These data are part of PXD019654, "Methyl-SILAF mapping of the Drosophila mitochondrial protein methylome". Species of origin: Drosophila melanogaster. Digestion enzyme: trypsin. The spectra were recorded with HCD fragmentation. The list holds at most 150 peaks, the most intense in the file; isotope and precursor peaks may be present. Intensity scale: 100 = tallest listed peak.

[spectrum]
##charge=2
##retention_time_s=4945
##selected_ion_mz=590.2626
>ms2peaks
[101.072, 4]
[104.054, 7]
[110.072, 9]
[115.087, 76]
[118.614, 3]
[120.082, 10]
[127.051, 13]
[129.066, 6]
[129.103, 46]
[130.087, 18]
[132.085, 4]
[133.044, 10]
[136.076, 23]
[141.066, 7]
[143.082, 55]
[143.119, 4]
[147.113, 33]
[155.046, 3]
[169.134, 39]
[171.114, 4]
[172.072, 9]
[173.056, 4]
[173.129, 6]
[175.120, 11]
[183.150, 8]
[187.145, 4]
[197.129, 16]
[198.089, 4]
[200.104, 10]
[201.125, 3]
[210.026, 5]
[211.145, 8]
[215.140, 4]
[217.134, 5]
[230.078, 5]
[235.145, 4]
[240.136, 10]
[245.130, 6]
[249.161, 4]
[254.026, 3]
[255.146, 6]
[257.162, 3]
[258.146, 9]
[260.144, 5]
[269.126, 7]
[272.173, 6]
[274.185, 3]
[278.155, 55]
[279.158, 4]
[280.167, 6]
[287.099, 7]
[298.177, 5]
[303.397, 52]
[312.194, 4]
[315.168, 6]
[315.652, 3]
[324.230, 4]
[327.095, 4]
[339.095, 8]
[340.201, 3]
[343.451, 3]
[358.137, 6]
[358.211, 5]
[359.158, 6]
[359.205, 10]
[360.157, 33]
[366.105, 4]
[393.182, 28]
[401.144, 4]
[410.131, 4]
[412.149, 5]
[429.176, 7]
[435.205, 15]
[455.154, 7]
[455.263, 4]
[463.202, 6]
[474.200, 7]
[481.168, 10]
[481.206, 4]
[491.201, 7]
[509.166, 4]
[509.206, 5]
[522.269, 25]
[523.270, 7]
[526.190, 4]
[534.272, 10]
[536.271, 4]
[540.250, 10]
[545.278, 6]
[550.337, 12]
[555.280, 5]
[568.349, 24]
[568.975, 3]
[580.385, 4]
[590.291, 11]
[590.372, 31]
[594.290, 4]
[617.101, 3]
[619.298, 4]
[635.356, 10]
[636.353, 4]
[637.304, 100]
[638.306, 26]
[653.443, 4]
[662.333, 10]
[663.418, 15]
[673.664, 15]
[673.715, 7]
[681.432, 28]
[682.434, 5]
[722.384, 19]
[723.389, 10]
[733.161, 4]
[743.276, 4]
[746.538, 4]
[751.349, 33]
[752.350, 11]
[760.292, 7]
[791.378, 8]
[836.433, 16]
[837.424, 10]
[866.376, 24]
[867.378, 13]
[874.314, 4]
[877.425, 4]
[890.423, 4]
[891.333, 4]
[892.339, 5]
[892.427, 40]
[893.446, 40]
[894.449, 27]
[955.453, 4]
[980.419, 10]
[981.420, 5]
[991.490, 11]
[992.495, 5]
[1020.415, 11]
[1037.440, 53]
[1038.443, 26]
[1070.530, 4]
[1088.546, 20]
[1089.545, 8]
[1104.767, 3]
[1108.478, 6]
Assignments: imm. M = 104.054, a2 = 115.087, imm. F = 120.082, y1-H2O = 129.103, y1-NH3 = 130.087, b2 = 143.082, y1 = 147.113, b3 = 200.104, y2-H2O = 260.144, y2 = 278.155, y2+i = 279.158, int. GND = 287.099, int. AGND = 358.137, int. PFD = 360.157, y3 = 393.182, int. GNDN = 401.144, b5-NH3 = 412.149, b5 = 429.176, int. DNPF = 474.200, int. PFDM = 491.201, b6-NH3 = 526.190, y4 = 540.250, y5-H2O = 619.298, y5 = 637.304, y5+i = 638.306, y6 = 751.349, y6+i = 752.350, y7 = 866.376, y7+i = 867.378, y8 = 980.419, y8+i = 981.420, y9-NH3 = 1020.415, y9 = 1037.440, y9+i = 1038.443, y10 = 1108.478
Leading candidate: AAGNDNPFDMK
Chance of being right: 0.99
Elemental formula: C49H74N14O18S; Monoisotopic mass: 1178.5026 Da; Precursor error: +6.8 ppm; Backbone bonds with an ion: 10 of 10; Protein match: RH49324p (COX5B, Q86NN8); Species: Drosophila melanogaster; Measured neutral mass: 1178.511 Da; Order taken from the database: none
Probably co-isolated: AGKTPLIPVTEQVC(+57.02)QK, 3+, precursor 590.33. Ions: b2 = 129.066, b3 = 257.162, b4 = 358.211, y3 = 435.205, b5 = 455.263, y4 = 534.272, b6 = 568.349, y5 = 662.333, b7 = 681.432, y6 = 791.378, y7 = 892.427, y8 = 991.490, y9 = 1088.546